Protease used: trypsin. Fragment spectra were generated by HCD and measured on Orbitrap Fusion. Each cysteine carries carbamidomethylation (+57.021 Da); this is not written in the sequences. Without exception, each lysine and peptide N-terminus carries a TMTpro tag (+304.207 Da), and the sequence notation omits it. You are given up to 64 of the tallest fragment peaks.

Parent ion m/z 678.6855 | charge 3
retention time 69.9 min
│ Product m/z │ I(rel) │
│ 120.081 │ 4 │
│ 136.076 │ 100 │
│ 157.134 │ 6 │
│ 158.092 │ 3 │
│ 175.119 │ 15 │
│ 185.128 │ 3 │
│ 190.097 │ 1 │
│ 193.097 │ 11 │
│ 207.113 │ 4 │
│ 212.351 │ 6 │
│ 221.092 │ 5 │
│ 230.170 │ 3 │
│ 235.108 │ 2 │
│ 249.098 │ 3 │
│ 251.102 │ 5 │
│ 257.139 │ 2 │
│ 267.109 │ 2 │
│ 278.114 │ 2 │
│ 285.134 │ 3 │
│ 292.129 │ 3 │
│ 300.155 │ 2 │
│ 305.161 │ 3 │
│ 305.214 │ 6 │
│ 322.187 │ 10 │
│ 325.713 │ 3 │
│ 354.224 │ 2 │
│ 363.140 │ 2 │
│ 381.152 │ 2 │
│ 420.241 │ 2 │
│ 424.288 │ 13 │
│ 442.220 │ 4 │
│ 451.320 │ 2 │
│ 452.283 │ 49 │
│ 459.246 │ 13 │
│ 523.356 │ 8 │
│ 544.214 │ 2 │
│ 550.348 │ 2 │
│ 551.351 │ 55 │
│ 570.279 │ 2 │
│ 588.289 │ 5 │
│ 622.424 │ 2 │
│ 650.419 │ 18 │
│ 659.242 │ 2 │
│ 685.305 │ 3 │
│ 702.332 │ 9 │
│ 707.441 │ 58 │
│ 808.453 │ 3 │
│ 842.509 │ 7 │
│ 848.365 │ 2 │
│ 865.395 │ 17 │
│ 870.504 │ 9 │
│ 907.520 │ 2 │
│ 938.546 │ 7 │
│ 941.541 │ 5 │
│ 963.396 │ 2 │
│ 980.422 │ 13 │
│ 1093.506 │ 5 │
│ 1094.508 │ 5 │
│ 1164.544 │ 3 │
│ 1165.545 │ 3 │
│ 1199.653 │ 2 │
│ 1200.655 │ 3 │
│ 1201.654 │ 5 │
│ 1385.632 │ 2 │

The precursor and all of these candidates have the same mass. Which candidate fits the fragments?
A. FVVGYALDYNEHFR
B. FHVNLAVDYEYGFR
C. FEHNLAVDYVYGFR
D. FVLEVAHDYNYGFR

Answer: A

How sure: 99%
Labelled peaks:
- Imm-Y, 136.076
- b4, 707.441
- b2, 551.351
- b1, 452.283
- b3, 650.419
- y6, 865.395
- y1, 175.119
- y3, 459.246
- y7, 980.422
- a1, 424.288
- int. GY-CO, 193.097
- y2, 322.187
- y5, 702.332
- b5, 870.504
- a2, 523.356
- a5, 842.509
- int. AL-CO, 157.134
- intact tag, 305.214
- y8 isotope, 1094.508
- y8, 1093.506
- y4, 588.289
- int. GY, 221.092
- b6, 941.541
- y3-NH3, 442.220
- Imm-F, 120.081
- int. YA-CO, 207.113
- int. EH-H2O, 249.098
- int. HF, 285.134
- int. GYA, 292.129
- y9 isotope, 1165.545
- y9, 1164.544
- y1-NH3, 158.092
- y5-NH3, 685.305
- y2-NH3, 305.161
- int. AL, 185.128
- a3, 622.424
- int. YA, 235.108
- y4-H2O, 570.279
- int. EH, 267.109
- int. ALD, 300.155
- y7-NH3, 963.396
- y6-NH3, 848.365
- int. NEH, 381.152
- int. YN, 278.114
- int. HF-CO, 257.139
- int. YNEH, 544.214
- int. NEH-H2O, 363.140